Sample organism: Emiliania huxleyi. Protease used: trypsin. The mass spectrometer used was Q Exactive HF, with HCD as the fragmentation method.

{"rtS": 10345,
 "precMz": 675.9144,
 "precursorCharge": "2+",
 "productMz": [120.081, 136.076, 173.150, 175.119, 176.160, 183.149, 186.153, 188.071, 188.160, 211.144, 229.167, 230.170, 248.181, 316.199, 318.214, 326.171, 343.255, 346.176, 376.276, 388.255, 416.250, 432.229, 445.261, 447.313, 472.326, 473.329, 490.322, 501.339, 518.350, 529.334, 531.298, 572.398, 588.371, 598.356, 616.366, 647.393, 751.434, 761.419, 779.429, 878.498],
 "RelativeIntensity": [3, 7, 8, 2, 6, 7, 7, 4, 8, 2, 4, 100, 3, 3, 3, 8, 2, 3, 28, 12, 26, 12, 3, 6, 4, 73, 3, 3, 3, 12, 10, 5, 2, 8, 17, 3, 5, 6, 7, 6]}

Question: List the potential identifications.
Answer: [TMT6plex]-WLSYVPK[TMT6plex]
Confidence: near certain, 99%
Competing matches: none

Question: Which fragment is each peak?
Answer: imm(Y) at 136.076 | tag ion at 230.170 | y1 at 376.276 | a1 at 388.255 | b1 at 416.250 | y2 at 473.329 | a2 at 501.339 | b2 at 529.334 | y3 at 572.398 | a3 at 588.371 | b3-H2O at 598.356 | b3 at 616.366 | a4 at 751.434 | b4-H2O at 761.419 | b4 at 779.429 | b5 at 878.498

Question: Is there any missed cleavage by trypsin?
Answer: No missed cleavages.

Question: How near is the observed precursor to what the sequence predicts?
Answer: Error +2.2 ppm vs. calculated m/z 675.9129.

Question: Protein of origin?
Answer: Acetyl-CoA carboxylase (EHUX00137_LOCUS42096, A0A7S3X210), residues 1795 to 1801 (shared; other genes: 1).